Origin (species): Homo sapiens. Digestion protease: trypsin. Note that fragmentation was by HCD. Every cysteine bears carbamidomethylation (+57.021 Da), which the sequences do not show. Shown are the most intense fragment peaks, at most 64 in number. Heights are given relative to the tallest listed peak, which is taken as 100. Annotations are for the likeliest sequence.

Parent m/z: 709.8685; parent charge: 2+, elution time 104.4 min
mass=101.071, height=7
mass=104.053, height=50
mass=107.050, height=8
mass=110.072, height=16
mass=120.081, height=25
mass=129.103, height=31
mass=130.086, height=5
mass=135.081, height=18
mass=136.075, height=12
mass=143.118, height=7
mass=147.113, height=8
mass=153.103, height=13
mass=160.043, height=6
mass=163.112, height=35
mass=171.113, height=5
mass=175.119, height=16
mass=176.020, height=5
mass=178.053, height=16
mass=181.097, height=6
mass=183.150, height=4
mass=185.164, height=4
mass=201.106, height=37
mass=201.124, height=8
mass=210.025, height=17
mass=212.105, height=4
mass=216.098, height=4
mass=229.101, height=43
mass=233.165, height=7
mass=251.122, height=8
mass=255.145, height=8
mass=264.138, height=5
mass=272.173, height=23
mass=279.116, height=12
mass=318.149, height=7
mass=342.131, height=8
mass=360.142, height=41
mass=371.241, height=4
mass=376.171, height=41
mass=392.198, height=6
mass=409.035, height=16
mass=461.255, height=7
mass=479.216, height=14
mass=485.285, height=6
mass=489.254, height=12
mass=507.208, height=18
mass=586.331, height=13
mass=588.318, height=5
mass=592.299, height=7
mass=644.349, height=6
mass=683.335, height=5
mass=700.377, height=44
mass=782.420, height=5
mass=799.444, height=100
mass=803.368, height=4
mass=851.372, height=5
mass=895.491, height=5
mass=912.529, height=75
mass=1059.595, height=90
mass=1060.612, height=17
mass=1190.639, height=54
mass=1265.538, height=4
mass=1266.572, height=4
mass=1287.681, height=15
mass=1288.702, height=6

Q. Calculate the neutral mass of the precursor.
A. It is 1417.722 Da, since (m/z − 1.00728) × 2 gives that value.

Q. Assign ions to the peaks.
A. 104.053 -> imm M, 120.081 -> imm F, 175.119 -> y1, 201.106 -> a2, 216.098 -> int(NT), 229.101 -> b2, 251.122 -> int(MF-28), 255.145 -> y2-17, 272.173 -> y2, 279.116 -> int(MF), 342.131 -> b3-18, 360.142 -> b3, 371.241 -> y3, 376.171 -> int(PMF), 479.216 -> a4, 485.285 -> y4, 489.254 -> int(PMFI), 507.208 -> b4, 586.331 -> y5, 644.349 -> y11^2, 700.377 -> y6, 782.420 -> y7-17, 799.444 -> y7, 912.529 -> y8, 1059.595 -> y9, 1190.639 -> y10, 1287.681 -> y11

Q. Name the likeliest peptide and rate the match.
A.
#1 MPMFIVNTNVPR (confident, 99%)